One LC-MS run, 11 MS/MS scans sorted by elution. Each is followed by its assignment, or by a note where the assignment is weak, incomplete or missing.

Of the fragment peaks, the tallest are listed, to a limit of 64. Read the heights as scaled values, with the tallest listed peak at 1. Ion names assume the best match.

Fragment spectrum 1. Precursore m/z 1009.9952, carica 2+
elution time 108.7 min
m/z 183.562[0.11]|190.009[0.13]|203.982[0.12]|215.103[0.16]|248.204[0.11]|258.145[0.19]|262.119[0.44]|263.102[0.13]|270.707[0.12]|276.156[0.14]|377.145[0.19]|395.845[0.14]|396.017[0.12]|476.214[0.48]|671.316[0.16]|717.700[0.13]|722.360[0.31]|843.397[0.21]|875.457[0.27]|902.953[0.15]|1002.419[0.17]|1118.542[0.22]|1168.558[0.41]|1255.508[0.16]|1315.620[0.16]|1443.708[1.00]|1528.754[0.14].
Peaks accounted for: [(276.156, "y2"), (875.457, "y7"), (1118.542, "y9"), (1443.708, "y12"), (722.360, "y12++"), (215.103, "b2"), (476.214, "b4"), (258.145, "y2-H2O"), (262.119, "int(FN)"), (263.102, "int(DF)"), (377.145, "int(DFN)")]
Call: VDFNVPLDQDRNITDEK at M+1
Posterior probability: 90%
Theoretical neutral mass: 2016.9752 Da

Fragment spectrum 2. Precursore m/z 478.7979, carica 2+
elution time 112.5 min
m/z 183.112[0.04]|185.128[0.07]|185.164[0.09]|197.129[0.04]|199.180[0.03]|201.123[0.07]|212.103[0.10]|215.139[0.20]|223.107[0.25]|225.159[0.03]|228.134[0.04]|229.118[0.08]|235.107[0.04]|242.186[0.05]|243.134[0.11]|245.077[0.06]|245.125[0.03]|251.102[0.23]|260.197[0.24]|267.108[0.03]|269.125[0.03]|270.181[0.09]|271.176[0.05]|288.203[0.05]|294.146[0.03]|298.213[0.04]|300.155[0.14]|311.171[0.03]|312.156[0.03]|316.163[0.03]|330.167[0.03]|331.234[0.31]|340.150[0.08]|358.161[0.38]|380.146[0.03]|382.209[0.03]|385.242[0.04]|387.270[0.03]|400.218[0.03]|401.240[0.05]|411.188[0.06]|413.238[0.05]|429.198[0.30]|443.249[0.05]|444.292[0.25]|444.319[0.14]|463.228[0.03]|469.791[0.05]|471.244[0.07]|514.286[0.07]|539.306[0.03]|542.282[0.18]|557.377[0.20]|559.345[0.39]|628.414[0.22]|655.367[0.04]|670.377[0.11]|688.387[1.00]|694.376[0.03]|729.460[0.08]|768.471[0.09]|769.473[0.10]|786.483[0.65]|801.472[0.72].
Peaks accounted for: [(288.203, "y2"), (387.270, "y3"), (444.292, "y4"), (557.377, "y5"), (628.414, "y6"), (729.460, "y7"), (786.483, "y8"), (228.134, "b3"), (400.218, "b5"), (271.176, "y2-NH3"), (768.471, "y8-H2O"), (311.171, "b4-H2O"), (382.209, "b5-H2O"), (469.791, "p-H2O++"), (270.181, "int(LGV)")]
Call: GIGTALGVIR
Posterior probability: 99%
Theoretical neutral mass: 955.5815 Da | Termini: one end was not made by the enzyme

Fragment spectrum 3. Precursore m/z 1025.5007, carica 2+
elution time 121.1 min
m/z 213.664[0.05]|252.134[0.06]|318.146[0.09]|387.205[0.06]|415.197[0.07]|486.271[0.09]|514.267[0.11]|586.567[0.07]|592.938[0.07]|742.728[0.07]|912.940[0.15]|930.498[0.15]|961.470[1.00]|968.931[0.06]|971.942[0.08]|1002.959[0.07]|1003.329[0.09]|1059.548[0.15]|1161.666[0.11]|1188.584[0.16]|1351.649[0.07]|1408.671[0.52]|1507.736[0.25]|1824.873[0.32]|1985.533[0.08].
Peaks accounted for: [(930.498, "y9"), (1059.548, "y10"), (1188.584, "y11"), (1351.649, "y12"), (1408.671, "y13"), (1507.736, "y14"), (1824.873, "y17"), (912.940, "y17++"), (961.470, "y18++"), (252.134, "int(PPG)"), (318.146, "int(PGY)"), (415.197, "int(PPGY)"), (514.267, "int(PPGYV)")]
Call: GAPPGYVGYEEGGQLTEAVR
Posterior probability: 90%
Theoretical neutral mass: 2048.9803 Da | Termini: one end was not made by the enzyme

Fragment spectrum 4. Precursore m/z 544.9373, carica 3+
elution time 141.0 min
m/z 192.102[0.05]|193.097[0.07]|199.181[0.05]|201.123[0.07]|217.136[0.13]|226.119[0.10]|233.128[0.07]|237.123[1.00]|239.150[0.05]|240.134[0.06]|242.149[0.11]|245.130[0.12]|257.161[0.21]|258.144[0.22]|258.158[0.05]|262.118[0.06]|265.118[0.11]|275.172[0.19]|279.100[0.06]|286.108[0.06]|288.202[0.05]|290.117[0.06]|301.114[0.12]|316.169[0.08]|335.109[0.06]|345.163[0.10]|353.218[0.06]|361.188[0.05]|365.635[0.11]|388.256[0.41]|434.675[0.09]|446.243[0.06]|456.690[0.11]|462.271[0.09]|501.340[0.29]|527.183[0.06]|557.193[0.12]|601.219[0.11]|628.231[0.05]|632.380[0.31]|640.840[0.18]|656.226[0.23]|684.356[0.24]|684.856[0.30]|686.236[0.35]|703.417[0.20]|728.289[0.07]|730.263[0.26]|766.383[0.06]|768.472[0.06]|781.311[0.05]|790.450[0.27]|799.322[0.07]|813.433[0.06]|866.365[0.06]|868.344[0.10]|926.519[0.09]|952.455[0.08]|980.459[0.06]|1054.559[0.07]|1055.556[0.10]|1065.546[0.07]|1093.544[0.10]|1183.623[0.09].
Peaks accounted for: [(275.172, "y2"), (388.256, "y3"), (501.340, "y4"), (632.380, "y5"), (703.417, "y6"), (790.450, "y7"), (265.118, "b2"), (730.263, "b6"), (257.161, "y2-H2O"), (258.144, "y2-NH3"), (237.123, "a2"), (290.117, "int(SAM)"), (316.169, "int(AMI)")]
Call: TYSPQEISAMILQK, carrying an aluminium ion in place of three protons (+23.958 Da) at an undetermined site
Posterior probability: 90%

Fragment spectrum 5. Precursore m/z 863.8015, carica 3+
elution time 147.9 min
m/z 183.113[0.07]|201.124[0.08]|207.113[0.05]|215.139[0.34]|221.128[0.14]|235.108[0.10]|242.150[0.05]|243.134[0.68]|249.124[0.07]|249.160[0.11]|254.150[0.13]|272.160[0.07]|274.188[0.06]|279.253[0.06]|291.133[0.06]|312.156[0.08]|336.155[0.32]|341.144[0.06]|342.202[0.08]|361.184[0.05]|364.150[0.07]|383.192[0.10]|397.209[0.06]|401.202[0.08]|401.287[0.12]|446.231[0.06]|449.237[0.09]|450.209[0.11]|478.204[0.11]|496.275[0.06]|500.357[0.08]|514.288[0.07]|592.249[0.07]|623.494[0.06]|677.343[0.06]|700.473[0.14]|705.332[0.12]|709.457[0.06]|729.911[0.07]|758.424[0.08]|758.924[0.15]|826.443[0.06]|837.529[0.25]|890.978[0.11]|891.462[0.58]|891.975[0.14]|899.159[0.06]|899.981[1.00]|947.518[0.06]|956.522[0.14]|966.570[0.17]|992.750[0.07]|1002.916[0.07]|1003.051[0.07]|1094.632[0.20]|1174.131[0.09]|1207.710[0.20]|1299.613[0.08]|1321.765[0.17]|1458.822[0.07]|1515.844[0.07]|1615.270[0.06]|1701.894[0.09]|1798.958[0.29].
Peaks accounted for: [(401.287, "y3"), (500.357, "y4"), (700.473, "y6"), (837.529, "y7"), (966.570, "y8"), (1094.632, "y9"), (1207.710, "y10"), (1321.765, "y11"), (1458.822, "y12"), (729.911, "y12++"), (1515.844, "y13"), (758.424, "y13++"), (1701.894, "y15"), (1798.958, "y16"), (899.981, "y16++"), (956.522, "y17++"), (243.134, "b2"), (342.202, "b3"), (514.288, "b5"), (677.343, "b6"), (890.978, "y16-H2O++"), (891.462, "y16-NH3++"), (947.518, "y17-H2O++"), (496.275, "b5-H2O"), (215.139, "a2"), (183.113, "int(VT-H2O)"), (201.124, "int(VT)"), (207.113, "int(AY-CO)"), (235.108, "int(AY)"), (242.150, "int(LQ)"), (254.150, "int(VTA-H2O)"), (272.160, "int(VTA)"), (336.155, "int(TAY)"), (341.144, "int(PGEG)"), (397.209, "int(IPGE)"), (401.202, "int(EVTA)"), (449.237, "int(TAYI)"), (478.204, "int(PGEGH)"), (592.249, "int(PGEGHN)"), (758.924, "y13++ isotope")]
Call: IEVTAYIPGEGHNLQEHSIVLIR at M+1
Posterior probability: 99%
Theoretical neutral mass: 2587.3758 Da

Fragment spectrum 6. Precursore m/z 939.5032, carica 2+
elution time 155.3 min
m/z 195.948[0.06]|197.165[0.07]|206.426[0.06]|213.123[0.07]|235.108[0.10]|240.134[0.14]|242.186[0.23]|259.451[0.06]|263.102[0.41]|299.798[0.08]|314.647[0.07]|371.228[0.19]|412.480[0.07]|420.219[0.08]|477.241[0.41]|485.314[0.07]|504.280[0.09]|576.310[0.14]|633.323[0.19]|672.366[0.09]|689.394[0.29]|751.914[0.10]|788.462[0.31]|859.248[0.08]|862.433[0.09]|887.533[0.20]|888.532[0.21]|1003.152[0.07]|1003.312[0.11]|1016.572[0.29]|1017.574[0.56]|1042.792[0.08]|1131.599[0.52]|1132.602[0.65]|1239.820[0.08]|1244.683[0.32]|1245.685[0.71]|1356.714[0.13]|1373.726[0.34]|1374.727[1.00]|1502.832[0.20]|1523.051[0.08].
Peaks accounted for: [(420.219, "y4"), (477.241, "y5"), (576.310, "y6"), (689.394, "y7"), (788.462, "y8"), (887.533, "y9"), (1016.572, "y10"), (1131.599, "y11"), (1244.683, "y12"), (1373.726, "y13"), (263.102, "b2"), (504.280, "b4"), (633.323, "b5"), (672.366, "y7-NH3"), (235.108, "a2"), (242.186, "int(IK)"), (371.228, "int(IKE)"), (888.532, "y9 isotope"), (1017.574, "y10 isotope"), (1132.602, "y11 isotope"), (1245.685, "y12 isotope"), (1374.727, "y13 isotope")]
Call: FDIKEIDEVVLVGGSTR at M+1
Posterior probability: 99%
Theoretical neutral mass: 1875.9942 Da

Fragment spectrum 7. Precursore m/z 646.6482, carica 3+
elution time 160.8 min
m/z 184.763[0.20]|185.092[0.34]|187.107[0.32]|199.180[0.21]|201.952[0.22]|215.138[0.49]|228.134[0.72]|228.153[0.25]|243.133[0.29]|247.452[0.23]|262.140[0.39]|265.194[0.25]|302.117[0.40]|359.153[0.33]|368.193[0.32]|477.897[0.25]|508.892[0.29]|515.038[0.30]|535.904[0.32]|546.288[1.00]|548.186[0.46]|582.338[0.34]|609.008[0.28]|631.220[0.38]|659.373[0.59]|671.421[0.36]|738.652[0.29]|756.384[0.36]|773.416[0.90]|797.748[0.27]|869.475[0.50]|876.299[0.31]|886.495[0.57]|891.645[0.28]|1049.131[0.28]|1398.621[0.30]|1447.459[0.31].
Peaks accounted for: [(262.140, "y2"), (546.288, "y5"), (659.373, "y6"), (773.416, "y7"), (886.495, "y8"), (359.153, "y3-NH3"), (756.384, "y7-NH3"), (869.475, "y8-NH3"), (548.186, "int(PGMM[Oxidation]D)")]
Call: ASMPGMM[Oxidation]DTILNLGLNDK at M+1
Posterior probability: 35%
Next best: ASMPGM[Oxidation]MDTILNLGLNDK at M+1, probability 30%; ASM[Oxidation]PGMMDTILNLGLNDK at M+1, probability 15%; ASMP[Oxidation]GMMDTILNLGLNDK at M+1, probability 5%

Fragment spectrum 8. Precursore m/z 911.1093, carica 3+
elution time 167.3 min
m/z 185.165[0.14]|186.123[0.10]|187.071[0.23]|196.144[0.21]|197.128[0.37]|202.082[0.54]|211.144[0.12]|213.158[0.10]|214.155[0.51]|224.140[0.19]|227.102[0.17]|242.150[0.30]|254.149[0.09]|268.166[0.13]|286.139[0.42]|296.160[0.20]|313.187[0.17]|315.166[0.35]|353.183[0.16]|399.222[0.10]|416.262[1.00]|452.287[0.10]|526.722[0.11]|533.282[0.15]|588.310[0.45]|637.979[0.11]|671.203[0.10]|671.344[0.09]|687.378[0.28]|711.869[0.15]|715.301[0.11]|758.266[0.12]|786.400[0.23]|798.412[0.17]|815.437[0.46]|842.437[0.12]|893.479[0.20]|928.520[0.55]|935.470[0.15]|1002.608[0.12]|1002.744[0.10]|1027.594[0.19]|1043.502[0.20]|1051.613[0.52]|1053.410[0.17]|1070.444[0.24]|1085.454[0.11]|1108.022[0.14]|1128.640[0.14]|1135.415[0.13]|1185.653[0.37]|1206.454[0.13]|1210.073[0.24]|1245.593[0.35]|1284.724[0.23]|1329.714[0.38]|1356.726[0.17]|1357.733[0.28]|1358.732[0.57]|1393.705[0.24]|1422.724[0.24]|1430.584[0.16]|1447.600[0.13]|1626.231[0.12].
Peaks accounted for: [(416.262, "y4"), (588.310, "y6"), (687.378, "y7"), (815.437, "y8"), (928.520, "y9"), (1027.594, "y10"), (1128.640, "y11"), (1185.653, "y12"), (1284.724, "y13"), (842.437, "y16++"), (935.470, "y18++"), (1043.502, "y20++"), (1108.022, "y21++"), (1210.073, "y23++"), (1245.593, "y24++"), (242.150, "b2"), (313.187, "b3"), (1447.600, "b13"), (798.412, "y8-NH3"), (224.140, "b2-H2O"), (296.160, "b3-NH3"), (353.183, "b4-NH3"), (1430.584, "b13-NH3"), (214.155, "a2"), (185.165, "int(VL-CO)"), (187.071, "int(AD)"), (213.158, "int(VL)"), (286.139, "int(ADV)")]
Call: QLAGFESEADVYDVGTVLQVGDGIAR, carrying a sodium ion in place of a proton (+21.982 Da) at an undetermined site
Posterior probability: 90%

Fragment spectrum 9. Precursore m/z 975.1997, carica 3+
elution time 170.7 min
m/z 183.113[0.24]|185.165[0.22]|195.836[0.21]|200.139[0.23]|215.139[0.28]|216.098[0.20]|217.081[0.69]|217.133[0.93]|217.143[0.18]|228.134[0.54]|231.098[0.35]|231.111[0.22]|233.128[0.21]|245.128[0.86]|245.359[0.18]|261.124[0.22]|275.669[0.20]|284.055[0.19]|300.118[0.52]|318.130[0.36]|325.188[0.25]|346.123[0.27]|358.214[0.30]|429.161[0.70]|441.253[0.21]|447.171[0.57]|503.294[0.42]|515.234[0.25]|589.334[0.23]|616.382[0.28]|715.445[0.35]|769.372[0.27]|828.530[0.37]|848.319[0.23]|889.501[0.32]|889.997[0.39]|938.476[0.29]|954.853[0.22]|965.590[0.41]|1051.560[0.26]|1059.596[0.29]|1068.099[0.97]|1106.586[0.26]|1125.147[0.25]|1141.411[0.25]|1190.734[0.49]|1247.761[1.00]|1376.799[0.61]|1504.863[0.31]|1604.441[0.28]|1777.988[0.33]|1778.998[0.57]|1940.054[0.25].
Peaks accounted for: [(503.294, "y4"), (616.382, "y5"), (715.445, "y6"), (828.530, "y7"), (965.590, "y8"), (1190.734, "y10"), (1247.761, "y11"), (1376.799, "y12"), (1504.863, "y13"), (1777.988, "y16"), (889.501, "y16++"), (1068.099, "y19++"), (217.081, "b2"), (318.130, "b3"), (447.171, "b4"), (1059.596, "y19-NH3++"), (300.118, "b3-H2O"), (429.161, "b4-H2O"), (769.372, "b7-H2O"), (200.139, "int(IN-CO)"), (215.139, "int(IT)"), (217.133, "int(PF-CO)"), (228.134, "int(IN)"), (231.098, "int(TE)"), (245.128, "int(PF)"), (325.188, "int(NLP)"), (346.123, "int(DTE)"), (358.214, "int(LPF)"), (889.997, "y16++ isotope"), (1778.998, "y16 isotope")]
Call: TDTEINLPFITATQEGPKHLVINLTR at M+2
Posterior probability: 99%
Theoretical neutral mass: 2920.5658 Da

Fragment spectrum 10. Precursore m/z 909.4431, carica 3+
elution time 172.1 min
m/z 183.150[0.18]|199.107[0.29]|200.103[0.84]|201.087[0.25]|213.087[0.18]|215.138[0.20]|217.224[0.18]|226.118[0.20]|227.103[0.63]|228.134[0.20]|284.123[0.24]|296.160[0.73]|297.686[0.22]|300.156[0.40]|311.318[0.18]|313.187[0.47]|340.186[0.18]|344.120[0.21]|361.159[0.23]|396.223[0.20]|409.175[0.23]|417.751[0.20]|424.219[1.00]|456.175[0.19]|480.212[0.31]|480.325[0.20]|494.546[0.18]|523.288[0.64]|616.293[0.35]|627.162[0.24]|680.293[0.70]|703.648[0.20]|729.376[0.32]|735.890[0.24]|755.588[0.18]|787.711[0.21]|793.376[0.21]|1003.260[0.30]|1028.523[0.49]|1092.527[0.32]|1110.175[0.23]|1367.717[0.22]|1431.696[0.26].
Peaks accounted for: [(409.175, "y3"), (480.212, "y4"), (680.293, "y6"), (793.376, "y7"), (1092.527, "y10"), (1431.696, "y13"), (296.160, "b3"), (424.219, "b4"), (523.288, "b5"), (616.293, "y6-CH4SO"), (729.376, "y7-CH4SO"), (1028.523, "y10-CH4SO"), (396.223, "a4"), (300.156, "int(EIG)"), (313.187, "int(IAQ)"), (340.186, "int(PEI)"), (344.120, "int(NND)"), (456.175, "int(NDPE)")]
Call: [Glu->pyro-Glu]-EIAQVGTISANNDPEIGELIAEAM[Oxidation]DK
Posterior probability: 40%
Next best: other, probability 60%

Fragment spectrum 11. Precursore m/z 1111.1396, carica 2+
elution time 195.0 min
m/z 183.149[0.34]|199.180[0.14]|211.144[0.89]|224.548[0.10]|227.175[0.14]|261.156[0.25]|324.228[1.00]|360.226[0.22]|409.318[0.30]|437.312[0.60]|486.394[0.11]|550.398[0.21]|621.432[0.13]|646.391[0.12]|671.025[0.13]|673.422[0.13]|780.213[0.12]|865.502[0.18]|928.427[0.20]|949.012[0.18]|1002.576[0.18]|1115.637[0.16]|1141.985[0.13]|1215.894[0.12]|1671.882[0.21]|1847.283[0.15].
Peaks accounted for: [(261.156, "y2"), (360.226, "y3"), (673.422, "y6"), (1671.882, "y16"), (211.144, "b2"), (324.228, "b3"), (437.312, "b4"), (550.398, "b5"), (621.432, "b6"), (865.502, "b8"), (183.149, "a2"), (409.318, "a4"), (199.180, "int(LL-CO)"), (227.175, "int(LL)")]
Call: PLLIIAEDIEGEALATLVVNK
Posterior probability: 90%
Theoretical neutral mass: 2220.2617 Da

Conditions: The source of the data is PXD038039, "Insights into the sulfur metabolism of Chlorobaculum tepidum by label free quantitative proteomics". Taxonomy: Chlorobaculum tepidum TLS. Recorded for this sample: material: whole cell lysate; time: 40 hours post incubation. Digested with trypsin. Fragmentation | HCD.